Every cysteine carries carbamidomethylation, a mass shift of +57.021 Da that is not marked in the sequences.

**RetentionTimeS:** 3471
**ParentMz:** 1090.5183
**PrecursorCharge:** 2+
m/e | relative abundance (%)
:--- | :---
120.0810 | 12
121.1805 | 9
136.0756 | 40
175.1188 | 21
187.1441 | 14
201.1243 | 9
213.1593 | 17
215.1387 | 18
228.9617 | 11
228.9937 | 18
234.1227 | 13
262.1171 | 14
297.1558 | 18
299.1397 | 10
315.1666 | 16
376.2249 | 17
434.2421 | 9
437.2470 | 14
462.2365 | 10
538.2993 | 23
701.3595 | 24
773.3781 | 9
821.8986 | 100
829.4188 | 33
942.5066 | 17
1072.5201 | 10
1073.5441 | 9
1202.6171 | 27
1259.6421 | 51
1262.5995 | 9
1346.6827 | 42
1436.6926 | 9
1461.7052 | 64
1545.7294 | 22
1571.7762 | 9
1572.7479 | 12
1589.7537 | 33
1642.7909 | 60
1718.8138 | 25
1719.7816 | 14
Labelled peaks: y1 = 175.1188, y3 = 437.2470, y4 = 538.2993, y5 = 701.3595, y6 = 829.4188, y7 = 942.5066, y9 = 1202.6171, y10 = 1259.6421, y11 = 1346.6827, y12 = 1461.7052, y13 = 1589.7537, y14 = 1718.8138, b2 = 201.1243, b3 = 315.1666, b4 = 462.2365, y13-H2O = 1571.7762, y13-NH3 = 1572.7479, b3-H2O = 297.1558, a4 = 434.2421, internal-NF-CO = 234.1227, internal-NF = 262.1171, imm F = 120.0810, imm Y = 136.0756
Top hit: VTNFEQN[Deamidated]SGPYLQYTYVR, probability 99%
Calculated monoisotopic mass: 2179.0222 Da
Mass error: -0.1 ppm
Share of listed intensity explained: 60%
Backbone bonds with an ion: 14 of 17

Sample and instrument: enzyme=trypsin. Instrument: Orbitrap Exploris 480, HCD.